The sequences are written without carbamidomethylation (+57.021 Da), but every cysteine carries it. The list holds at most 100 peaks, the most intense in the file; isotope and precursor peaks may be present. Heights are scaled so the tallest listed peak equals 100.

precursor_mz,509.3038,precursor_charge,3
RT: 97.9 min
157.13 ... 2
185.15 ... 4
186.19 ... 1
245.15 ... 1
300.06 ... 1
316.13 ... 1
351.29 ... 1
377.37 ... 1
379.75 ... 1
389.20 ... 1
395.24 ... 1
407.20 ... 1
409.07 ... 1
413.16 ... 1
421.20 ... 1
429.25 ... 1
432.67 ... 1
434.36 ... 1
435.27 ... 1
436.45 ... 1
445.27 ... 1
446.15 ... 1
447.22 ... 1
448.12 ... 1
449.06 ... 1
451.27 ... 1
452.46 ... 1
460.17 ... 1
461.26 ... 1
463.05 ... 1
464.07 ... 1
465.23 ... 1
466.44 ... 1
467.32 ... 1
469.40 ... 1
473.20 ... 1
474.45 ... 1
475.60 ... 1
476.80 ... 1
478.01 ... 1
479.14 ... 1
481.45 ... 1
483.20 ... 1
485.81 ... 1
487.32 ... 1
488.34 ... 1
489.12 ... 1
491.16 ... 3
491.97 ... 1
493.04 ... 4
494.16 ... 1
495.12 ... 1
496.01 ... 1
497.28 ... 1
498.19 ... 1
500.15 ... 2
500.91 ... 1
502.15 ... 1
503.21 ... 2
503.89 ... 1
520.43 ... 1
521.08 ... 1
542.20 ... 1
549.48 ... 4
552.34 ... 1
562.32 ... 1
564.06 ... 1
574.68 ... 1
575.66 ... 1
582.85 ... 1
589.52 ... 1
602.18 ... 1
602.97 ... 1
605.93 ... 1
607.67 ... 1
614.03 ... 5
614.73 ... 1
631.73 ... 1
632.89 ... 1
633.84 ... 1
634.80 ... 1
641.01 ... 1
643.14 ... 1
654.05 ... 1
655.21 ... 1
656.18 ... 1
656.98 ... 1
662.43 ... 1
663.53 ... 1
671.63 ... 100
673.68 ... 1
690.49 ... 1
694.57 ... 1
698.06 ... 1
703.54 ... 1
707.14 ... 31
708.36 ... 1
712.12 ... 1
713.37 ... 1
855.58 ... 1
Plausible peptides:
* LADEIIIRDLNIK - 99%
Molecular formula: C68H120N18O21 | Calculated mass: 1524.8875 Da | Precursor mass error: +1.3 ppm | Explained intensity: 77% | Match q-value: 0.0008 | Protein: Uromodulin (UMOD, P07911) | Protein positions: 408-420 | Protein's organism: Homo sapiens | Neutral mass: 1524.890 Da | Termini: one end was not made by the enzyme | Order not fixed by the main ion series: I6-K13
Peak identities:
  157.13 a2
  185.15 b2
  493.04 y8(2+)
  549.48 y9(2+)
  614.03 y10(2+)
  671.63 y11(2+)
  707.14 y12(2+)

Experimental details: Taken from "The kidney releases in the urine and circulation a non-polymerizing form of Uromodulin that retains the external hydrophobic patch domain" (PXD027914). Source organism: Homo sapiens. The sample: method: Orbitrap Fusion Lumos, trypsin digest, CID. Protease for the digest: trypsin. Fragmentation = CID. MS2 resolution: low (0.5 m/z tolerance).